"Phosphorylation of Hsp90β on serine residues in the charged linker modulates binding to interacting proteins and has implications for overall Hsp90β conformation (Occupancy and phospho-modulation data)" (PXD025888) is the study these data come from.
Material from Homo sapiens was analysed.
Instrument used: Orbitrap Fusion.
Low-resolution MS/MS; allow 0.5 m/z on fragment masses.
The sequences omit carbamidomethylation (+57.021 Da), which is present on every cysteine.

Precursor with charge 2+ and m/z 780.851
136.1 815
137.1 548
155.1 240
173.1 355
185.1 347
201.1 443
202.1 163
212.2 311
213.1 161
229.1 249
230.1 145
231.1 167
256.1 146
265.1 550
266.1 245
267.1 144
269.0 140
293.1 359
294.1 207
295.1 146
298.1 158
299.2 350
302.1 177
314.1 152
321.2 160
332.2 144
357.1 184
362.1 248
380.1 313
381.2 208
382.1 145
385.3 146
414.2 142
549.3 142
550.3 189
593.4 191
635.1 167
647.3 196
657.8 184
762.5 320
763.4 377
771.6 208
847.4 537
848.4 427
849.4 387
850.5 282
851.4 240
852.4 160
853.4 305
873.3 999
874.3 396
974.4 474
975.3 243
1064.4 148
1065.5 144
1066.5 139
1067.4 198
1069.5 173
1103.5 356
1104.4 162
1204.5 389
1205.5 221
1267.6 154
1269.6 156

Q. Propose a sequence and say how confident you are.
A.
* VEQTETPEMMEAR[Label:13C(6)15N(4)], 0.99

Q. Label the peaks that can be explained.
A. 873.3 is y7, 974.4 is y8, 201.1 is a2, 874.3 is y7 M+1, 1204.5 is y10, 1103.5 is y9, 185.1 is y1, 229.1 is b2, 975.3 is y8 M+1, 1205.5 is y10 M+1, 647.3 is y5, 357.1 is b3, 1104.4 is y9 M+1, 256.1 is y2, 385.3 is y3

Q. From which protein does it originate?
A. DNA mismatch repair protein Msh6 (MSH6, P52701), residues 483 to 495.

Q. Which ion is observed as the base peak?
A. It is y7 at m/z 873.3: the last 7 residues (PEMMEAR), charge 1+.

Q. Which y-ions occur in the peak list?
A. y1, y2, y3, y5, y7, y8, y9 and y10.